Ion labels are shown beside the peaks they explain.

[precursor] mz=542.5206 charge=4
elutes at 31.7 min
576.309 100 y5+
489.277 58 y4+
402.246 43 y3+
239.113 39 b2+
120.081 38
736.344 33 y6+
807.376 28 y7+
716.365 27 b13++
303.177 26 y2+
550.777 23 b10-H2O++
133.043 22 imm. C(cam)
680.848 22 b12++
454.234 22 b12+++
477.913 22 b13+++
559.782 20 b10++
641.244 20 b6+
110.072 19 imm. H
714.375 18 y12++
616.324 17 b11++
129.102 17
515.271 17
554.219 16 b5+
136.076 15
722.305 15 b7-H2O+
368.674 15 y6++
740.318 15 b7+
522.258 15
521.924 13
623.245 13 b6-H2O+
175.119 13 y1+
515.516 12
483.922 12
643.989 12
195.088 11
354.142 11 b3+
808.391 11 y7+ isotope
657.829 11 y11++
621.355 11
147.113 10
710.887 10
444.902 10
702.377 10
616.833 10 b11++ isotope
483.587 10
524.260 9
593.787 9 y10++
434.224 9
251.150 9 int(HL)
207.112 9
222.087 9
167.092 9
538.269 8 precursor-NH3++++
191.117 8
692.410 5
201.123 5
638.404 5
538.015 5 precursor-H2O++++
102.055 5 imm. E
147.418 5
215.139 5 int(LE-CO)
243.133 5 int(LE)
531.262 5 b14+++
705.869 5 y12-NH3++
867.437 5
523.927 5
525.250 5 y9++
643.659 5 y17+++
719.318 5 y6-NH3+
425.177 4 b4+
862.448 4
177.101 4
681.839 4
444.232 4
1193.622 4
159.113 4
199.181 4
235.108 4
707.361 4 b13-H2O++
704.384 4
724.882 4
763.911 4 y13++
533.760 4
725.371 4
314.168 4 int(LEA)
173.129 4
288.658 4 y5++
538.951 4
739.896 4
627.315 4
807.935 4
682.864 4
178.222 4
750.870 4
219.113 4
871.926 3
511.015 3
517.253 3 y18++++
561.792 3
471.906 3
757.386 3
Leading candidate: THDAESVLKHLEAC[Carbamidomethyl]SSVQR
Chance of being right: 0.99
Molecular formula: C89H147N29O32S; Precursor error: +2.1 ppm; Cleavages seen: 18 of 18

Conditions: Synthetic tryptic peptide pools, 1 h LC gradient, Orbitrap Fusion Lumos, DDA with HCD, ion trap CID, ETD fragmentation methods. Recorded for this sample: run type: standard; material: synthetic tryptic peptide pool. Fragmentation technique: HCD. Origin: chemical peptide synthesis.